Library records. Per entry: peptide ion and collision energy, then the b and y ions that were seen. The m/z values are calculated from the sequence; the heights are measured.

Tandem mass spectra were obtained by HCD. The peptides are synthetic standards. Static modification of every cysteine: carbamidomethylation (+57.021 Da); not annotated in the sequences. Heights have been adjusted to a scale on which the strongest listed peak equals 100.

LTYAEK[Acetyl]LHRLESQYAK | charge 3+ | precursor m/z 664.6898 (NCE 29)
[147.11,9] [y1];[215.14,25] [b2];[218.15,6] [y2]
[378.20,2] [b3];[381.21,5] [y3];[449.24,2] [b4]
[497.77,7] [y8++];[509.27,2] [y4];[566.30,10] [y9++]
[577.82,3] [b9++];[596.30,7] [y5];[622.84,8] [y10++]
[707.89,14] [y11++];[725.35,2] [y6];[748.39,1] [b6]
[772.41,29] [y12++];[806.43,5] [b13++];[807.93,60] [y13++]
[838.43,3] [y7];[887.96,4] [b14++];[889.47,100] [y14++]
[923.48,3] [b15++];[939.99,40] [y15++];[994.53,2] [y8]
[1131.59,3] [y9]

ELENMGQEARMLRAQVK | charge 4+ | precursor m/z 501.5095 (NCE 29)
[147.11,7] [y1];[243.13,6] [b2];[358.22,4] [y9+++]
[401.23,3] [y10+++];[443.92,8] [y11+++];[462.93,100] [y12+++]
[506.61,54] [y13+++];[536.82,6] [y9++];[544.62,53] [y14+++]
[587.63,38] [y15+++];[601.35,9] [y10++];[625.33,2] [y16+++]
[665.37,6] [y11++];[693.89,57] [y12++];[759.41,16] [y13++]
[816.43,6] [y14++];[880.95,1] [y15++]

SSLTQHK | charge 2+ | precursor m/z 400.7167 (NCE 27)
[147.11,22] [y1];[175.07,43] [b2];[257.14,3] [y4++]
[284.17,19] [y2];[288.16,4] [b3];[313.68,44] [y5++]
[357.20,52] [y6++];[389.20,4] [b4];[412.23,11] [y3]
[513.28,100] [y4];[626.36,80] [y5];[654.32,6] [b6]
[713.39,18] [y6]

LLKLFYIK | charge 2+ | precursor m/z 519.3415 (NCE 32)
[147.11,34] [y1];[227.18,20] [b2];[260.20,17] [y2]
[355.27,5] [b3];[406.26,43] [y6++];[423.26,18] [y3]
[462.80,29] [y7++];[468.35,12] [b4];[570.33,33] [y4]
[615.42,5] [b5];[683.41,68] [y5];[778.49,19] [b6]
[811.51,100] [y6];[891.57,4] [b7];[924.59,23] [y7]